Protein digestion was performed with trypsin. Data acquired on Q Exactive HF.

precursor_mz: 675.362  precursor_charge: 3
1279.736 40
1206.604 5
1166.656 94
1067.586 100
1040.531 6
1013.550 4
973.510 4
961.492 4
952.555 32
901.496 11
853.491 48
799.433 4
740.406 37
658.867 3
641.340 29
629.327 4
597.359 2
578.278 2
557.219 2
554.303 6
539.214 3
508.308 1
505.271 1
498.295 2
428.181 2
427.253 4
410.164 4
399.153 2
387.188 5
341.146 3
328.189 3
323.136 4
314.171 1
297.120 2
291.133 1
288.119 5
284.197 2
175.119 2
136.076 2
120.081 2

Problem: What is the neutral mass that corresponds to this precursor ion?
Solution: The calculation (m/z − 1.00728) × 3 returns 2023.064 Da.

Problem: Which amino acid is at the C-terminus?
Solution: Arginine, written R.

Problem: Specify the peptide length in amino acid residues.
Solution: 18 residues long.

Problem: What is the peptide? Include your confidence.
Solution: ETQSEAVIVDVLVSHLER
Estimated confidence: confident, 99%

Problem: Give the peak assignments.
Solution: y1 at 175.119; int. AVI at 284.197; int. SEA at 288.119; int. VDV at 314.171; int. IVD at 328.189; b3-H2O at 341.146; int. SEAV at 387.188; y7 2+ at 427.253; b4-H2O at 428.181; y4 at 554.303; b5-H2O at 557.219; y5 at 641.340; y6 at 740.406; y7 at 853.491; y8 at 952.555; y9 at 1067.586; y10 at 1166.656; y11 at 1279.736